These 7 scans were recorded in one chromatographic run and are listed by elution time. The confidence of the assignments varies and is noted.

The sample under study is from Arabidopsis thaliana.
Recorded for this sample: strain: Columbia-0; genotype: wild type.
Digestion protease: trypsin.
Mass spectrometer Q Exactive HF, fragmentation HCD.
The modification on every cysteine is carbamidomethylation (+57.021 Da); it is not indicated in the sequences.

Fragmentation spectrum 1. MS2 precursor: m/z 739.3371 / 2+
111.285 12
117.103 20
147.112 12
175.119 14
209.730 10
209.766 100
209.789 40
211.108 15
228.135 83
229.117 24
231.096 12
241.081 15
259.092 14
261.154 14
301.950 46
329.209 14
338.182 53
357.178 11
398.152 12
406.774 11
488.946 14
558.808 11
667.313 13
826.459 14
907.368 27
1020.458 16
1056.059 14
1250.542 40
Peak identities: y1 +K at 147.11, y2 +N at 261.15, y8 at 907.37, y9 +I at 1020.46, y11 +ET at 1250.54, b2 +VQ at 228.14, b3 +E at 357.18, b2-NH3 at 211.11
Suggested sequence: VQETIDAEESDNK
Est. probability: 0.99

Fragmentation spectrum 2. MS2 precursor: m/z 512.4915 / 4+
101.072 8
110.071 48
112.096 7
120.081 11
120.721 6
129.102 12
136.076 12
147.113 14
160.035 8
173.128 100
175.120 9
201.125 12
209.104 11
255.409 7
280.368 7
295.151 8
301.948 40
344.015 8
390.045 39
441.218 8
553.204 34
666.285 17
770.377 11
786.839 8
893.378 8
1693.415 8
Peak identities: y1 +R at 175.12, y3 +HE at 441.22, y6 +SEL at 770.38, b2 +AH at 209.10, b5 +DDN at 553.20, b6 +L at 666.29, imm. Q at 101.07, imm. H at 110.07
Suggested sequence: AHDDNLPAQESVSELHER
Est. probability: 0.90

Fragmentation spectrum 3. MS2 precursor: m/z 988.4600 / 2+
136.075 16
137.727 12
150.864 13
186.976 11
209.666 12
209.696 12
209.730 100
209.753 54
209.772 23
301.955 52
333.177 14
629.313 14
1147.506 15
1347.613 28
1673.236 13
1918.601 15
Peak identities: y3 +GEK at 333.18, y10 at 1147.51, y12 +AE at 1347.61, b6 at 629.31
Suggested sequence: EGVTEIAEAEKENNEGEK
Est. probability: 0.60
Other candidates: another sequence or form (0.40)

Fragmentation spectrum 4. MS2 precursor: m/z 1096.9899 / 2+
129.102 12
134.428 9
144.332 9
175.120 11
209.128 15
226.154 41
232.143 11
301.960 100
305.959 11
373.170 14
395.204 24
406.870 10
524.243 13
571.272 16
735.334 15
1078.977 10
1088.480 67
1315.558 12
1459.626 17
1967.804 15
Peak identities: y1 +R at 175.12, y2 +G at 232.14, y3 +Y at 395.20, y4 +E at 524.24, y14 at 1459.63, y18 at 1967.80, b2 +KP at 226.15, b5 +ESE at 571.27, y6-NH3 at 735.33, b2-NH3 at 209.13, prec-NH3++ at 1088.48
Suggested sequence: KPESEYGSGYGGQTEVEYGR
Est. probability: 0.90

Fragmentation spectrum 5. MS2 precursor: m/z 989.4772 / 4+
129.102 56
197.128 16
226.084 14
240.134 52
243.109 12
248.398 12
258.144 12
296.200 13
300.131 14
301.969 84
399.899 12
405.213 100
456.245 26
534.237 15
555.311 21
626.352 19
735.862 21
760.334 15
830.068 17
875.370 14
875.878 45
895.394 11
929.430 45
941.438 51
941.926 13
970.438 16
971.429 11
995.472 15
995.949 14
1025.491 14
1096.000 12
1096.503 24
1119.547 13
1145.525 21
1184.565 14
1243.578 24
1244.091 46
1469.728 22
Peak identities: y4 at 534.24, y6 +PE at 760.33, y8 +HK at 1025.49, y16++ at 929.43, y19++ +TTM at 1096.00, y20++ +V at 1145.53, y22++ +PV at 1243.58, b2 +EK at 258.14, b3 +F at 405.21, b14 at 1469.73, y1-H2O at 129.10, b2-H2O at 240.13, b8-H2O++ at 456.25, y19++ M+1 at 1096.50, y22++ M+1 at 1244.09
Suggested sequence: EKFPLGEKPGGDDVPVVTTMPAPHSVEDHKPEEEEK
Est. probability: 0.90

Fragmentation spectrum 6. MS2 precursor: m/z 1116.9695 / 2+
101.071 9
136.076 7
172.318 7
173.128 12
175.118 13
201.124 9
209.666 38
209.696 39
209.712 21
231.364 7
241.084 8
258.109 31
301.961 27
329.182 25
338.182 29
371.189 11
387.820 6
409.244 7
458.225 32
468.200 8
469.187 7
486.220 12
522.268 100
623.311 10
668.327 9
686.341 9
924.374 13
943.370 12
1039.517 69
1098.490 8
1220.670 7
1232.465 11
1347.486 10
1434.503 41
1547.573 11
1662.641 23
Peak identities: y1 +R at 175.12, y2 +Y at 338.18, y4 +PS at 522.27, y5 +T at 623.31, y7 +CC at 943.37, y9 +CE at 1232.47, y10 +D at 1347.49, y11 +S at 1434.50, y12 +L at 1547.57, y13 +D at 1662.64, b2 +SI at 201.12, b3 +Q at 329.18, b4 +E at 458.23, b6 +LD at 686.34, b6-H2O at 668.33, a2 at 173.13, internal QE at 258.11, internal QELD at 486.22, imm. Q at 101.07, imm. Y at 136.08
Suggested sequence: SIQELDLSDCECCTPSYR
Est. probability: 0.99

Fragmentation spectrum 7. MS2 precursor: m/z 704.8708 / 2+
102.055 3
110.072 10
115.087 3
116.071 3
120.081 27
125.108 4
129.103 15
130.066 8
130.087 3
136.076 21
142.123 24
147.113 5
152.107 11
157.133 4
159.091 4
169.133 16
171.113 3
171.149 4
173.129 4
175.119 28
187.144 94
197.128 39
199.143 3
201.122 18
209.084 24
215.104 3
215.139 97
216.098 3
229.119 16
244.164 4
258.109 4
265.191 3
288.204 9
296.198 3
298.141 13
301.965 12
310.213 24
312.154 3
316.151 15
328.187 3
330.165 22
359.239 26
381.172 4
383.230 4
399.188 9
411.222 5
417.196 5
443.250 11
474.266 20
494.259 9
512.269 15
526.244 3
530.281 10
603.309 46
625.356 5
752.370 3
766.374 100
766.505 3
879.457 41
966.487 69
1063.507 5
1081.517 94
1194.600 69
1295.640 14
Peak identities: y1 +R at 175.12, y2 +I at 288.20, y3 +A at 359.24, y4 +D at 474.27, y5 +E at 603.31, y6 +Y at 766.37, y7 +L at 879.46, y8 +S at 966.49, y9 +D at 1081.52, y10 +L at 1194.60, y11 +T at 1295.64, b2 +LT at 215.14, b4 +LD at 443.25, b5 +S at 530.28, y9-H2O at 1063.51, b2-H2O at 197.13, b3-H2O at 310.21, b5-H2O at 512.27, b6-H2O at 625.36, a2 at 187.14, internal SL-CO at 173.13, internal SL at 201.12, internal LD at 229.12, internal LDS-H2O at 298.14, internal TLD-H2O at 312.15, internal LDS at 316.15, internal TLD at 330.17, internal TLDS at 417.20, imm. E at 102.06, imm. Y at 136.08
Suggested sequence: LTLDSLYEDAIR
Est. probability: 0.99